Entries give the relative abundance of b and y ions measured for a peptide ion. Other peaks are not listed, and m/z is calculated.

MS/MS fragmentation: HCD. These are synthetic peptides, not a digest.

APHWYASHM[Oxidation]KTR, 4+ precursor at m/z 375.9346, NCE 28
169.097	61	b2
175.119	223	y1
276.167	48	y2
306.156	87	b3
344.682	189	y5++
388.198	225	y6++
404.262	217	y3
423.716	466	y7++
444.880	776	y10+++
477.231	999	y11+++
505.248	258	y8++
551.297	193	y4
598.287	965	y9++
655.299	53	b5
666.817	167	y10++
688.356	64	y5
775.388	62	y6
846.425	144	y7
1009.488	78	y8

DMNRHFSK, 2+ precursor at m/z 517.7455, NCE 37
147.113	984	y1
234.145	775	y2
247.075	73	b2
327.642	336	b5++
381.213	209	y3
401.177	112	b6++
444.693	200	b7++
460.232	263	y7++
654.278	999	b5
674.373	74	y5
788.416	304	y6
801.346	278	b6

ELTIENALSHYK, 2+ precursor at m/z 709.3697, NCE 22
147.113	46	y1
243.134	95	b2
310.176	60	y2
344.182	78	b3
447.235	37	y3
457.266	32	b4
534.267	99	y4
537.783	23	y9++
588.306	262	y10++
644.848	51	y11++
647.351	57	y5
700.351	999	b6
718.388	62	y6
771.388	23	b7
832.431	117	y7
961.474	140	y8
1074.558	55	y9
1175.605	86	y10

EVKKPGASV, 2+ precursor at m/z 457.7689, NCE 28
118.086	183	y1
205.118	582	y2
229.118	123	b2
343.713	312	y7++
393.248	669	y8++
399.229	718	b8++
430.230	930	y5
558.325	628	y6
686.420	999	y7
710.420	80	b7
797.452	166	b8

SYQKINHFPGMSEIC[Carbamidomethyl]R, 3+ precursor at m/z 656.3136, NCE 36
175.119	135	y1
251.103	88	b2
335.150	13	y2
379.161	44	b3
436.225	89	b7++
448.234	87	y3
475.215	142	y8++
509.759	12	b8++
548.749	12	y9++
577.276	19	y4
620.340	44	b5
664.308	161	y5
734.383	79	b6
795.349	103	y6
852.370	291	y7
871.442	146	b7
949.423	999	y8
1018.510	38	b8
1096.491	94	y9

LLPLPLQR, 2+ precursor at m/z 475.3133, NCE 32
175.119	37	y1
227.175	101	b2
257.161	170	y4++
313.703	27	y5++
324.228	16	b3
362.229	170	y6++
416.262	22	y3
418.771	16	y7++
513.314	999	y4
626.398	75	y5
723.451	704	y6

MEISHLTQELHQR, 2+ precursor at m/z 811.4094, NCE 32
175.119	218	y1
261.090	600	b2
303.178	204	y2
374.174	84	b3
440.236	266	y3
456.238	15	y7++
461.206	56	b4
512.780	30	y8++
553.320	230	y4
581.310	311	y9++
598.265	251	b5
624.826	316	y10++
681.368	221	y11++
682.363	211	y5
711.349	243	b6
745.889	57	y12++
810.422	279	y6
812.397	972	b7
911.469	999	y7
940.456	25	b8
1024.553	686	y8
1069.498	65	b9
1161.612	243	y9
1182.582	46	b10
1248.644	281	y10
1319.641	18	b11
1361.728	56	y11
1447.700	17	b12

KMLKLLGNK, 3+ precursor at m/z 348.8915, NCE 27
147.113	256	y1
216.134	93	y4++
251.165	15	b4++
260.143	36	b2
261.156	159	y2
272.676	82	y5++
307.707	85	b5++
318.177	950	y3
336.724	174	y6++
364.249	26	b6++
373.227	223	b3
392.759	8	b7++
393.266	260	y7++
431.261	999	y4
449.781	49	b8++
458.786	716	y8++
501.322	156	b4
544.345	345	y5
614.406	41	b5
672.440	211	y6
727.490	5	b6
784.511	4	b7
785.524	67	y7

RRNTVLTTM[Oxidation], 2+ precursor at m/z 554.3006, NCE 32
166.053	999	y1
264.654	73	b4++
267.101	396	y2
313.210	72	b2
314.188	85	b5++
368.149	159	y3
370.730	269	b6++
421.254	303	b7++
427.252	72	b3
471.778	328	b8++
627.369	73	b5
740.453	67	b6

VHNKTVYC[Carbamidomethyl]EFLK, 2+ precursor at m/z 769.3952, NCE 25
147.113	194	y1
237.135	989	b2
351.178	203	b3
639.800	158	b10++
651.332	220	y10++
696.339	351	y5
696.342	351	b11++
719.861	626	y11++
859.402	201	y6
958.470	218	y7
1059.518	414	y8
1187.613	152	y9
1301.656	999	y10